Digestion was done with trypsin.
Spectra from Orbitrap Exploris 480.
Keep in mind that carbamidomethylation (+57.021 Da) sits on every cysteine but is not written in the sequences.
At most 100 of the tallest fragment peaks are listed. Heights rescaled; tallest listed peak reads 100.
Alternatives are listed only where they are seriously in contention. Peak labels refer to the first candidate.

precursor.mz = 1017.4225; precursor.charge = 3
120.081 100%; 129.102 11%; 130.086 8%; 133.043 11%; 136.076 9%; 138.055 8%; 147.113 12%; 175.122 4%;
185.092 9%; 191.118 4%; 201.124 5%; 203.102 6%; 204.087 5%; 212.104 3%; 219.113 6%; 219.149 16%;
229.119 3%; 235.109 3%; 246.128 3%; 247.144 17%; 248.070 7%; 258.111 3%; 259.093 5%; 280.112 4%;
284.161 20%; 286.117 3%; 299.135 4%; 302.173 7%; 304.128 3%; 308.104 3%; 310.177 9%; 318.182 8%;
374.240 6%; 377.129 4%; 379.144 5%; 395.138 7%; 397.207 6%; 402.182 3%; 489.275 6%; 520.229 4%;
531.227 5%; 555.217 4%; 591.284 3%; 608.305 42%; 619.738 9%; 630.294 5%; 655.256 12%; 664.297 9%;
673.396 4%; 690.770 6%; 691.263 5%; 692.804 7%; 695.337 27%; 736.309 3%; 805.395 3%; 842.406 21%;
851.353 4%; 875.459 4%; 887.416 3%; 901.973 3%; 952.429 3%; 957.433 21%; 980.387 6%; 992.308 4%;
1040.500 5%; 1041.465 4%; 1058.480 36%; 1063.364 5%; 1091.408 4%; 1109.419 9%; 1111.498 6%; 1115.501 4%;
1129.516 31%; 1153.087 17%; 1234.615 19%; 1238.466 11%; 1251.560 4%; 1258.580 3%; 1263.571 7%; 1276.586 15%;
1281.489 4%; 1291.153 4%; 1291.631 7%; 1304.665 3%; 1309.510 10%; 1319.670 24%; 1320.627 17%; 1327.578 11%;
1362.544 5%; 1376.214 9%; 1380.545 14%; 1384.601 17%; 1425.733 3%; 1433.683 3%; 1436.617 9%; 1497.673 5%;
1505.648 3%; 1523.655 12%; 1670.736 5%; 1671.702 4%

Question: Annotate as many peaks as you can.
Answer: imm F at 120.081, y5 at 608.305, y9 at 1058.480, y10 at 1129.516, y6 at 695.337, y7 at 842.406, y8 at 957.433, b2 at 247.144, a2 at 219.149, y11 at 1276.586, b13 at 1380.545, y1 at 147.113, y13 at 1523.655, imm C(cam) at 133.043, y1-H2O at 129.102, b11 at 1238.466, b12 at 1309.510, int(SP) at 185.092, b10 at 1109.419, imm Y at 136.076, y12 at 1436.617, y2 at 310.177, b3 at 318.182, y1-NH3 at 130.086, int(FSC) at 395.138, int(SC) at 248.070, b9 at 980.387, y3 at 397.207, int(FA) at 219.113, y10-H2O at 1111.498, int(CFA) at 379.144, int(EE) at 259.093, b13-H2O at 1362.544, int(SPN) at 299.135, int(FSC-H2O) at 377.129, int(CF-CO) at 280.112, int(FA-CO) at 191.118, b10-H2O at 1091.408, int(CF) at 308.104, b7 at 736.309, y11-H2O at 1258.580, int(FS) at 235.109, int(PN) at 212.104, y13-H2O at 1505.648

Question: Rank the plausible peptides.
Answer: VFASSDEDEEEAAFSCFATDFSPNSYK
Match confidence: 0.99

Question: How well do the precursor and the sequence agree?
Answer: The expected m/z is 1017.4222, making the error +0.3 ppm.

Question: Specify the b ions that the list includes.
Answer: b2, b3, b7, b9, b10, b11, b12 and b13.